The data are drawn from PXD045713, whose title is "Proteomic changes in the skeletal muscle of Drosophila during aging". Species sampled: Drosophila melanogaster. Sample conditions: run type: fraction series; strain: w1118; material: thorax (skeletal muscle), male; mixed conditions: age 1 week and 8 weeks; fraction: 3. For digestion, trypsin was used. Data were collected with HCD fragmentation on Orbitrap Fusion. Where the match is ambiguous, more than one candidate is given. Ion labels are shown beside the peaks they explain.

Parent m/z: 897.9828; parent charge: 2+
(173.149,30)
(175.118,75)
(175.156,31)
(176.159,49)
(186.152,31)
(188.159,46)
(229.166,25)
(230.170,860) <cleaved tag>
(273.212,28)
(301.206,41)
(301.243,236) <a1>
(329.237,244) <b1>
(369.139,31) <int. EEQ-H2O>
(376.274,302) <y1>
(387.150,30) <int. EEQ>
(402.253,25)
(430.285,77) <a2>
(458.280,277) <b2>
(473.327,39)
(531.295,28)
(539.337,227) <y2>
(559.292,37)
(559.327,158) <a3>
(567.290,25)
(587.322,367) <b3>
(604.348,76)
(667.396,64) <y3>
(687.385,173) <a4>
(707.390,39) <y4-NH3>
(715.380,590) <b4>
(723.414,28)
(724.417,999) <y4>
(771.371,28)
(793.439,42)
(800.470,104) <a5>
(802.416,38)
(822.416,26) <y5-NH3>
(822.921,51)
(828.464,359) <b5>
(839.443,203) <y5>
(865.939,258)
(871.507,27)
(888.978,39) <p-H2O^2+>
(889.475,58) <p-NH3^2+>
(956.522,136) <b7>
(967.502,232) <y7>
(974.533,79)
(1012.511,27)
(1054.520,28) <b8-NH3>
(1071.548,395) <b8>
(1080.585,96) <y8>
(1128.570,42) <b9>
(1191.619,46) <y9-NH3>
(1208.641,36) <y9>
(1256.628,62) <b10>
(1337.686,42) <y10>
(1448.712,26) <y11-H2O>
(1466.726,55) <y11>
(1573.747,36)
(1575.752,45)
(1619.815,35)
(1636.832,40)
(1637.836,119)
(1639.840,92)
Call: (+229.16)-VEEQLAGDGQYK(+229.16) (confidence 99%)
Molecular formula: C73[13C]8H129N17[15N]2O26; Precursor mass error: -3.0 ppm; Matched intensity: 81%; Bonds covered: 10 of 11; Source protein: Glycine--tRNA ligase (GlyRS, Q9VUK8); Position in protein: 562-573; Species: Drosophila melanogaster; Order taken from the database: A6-G7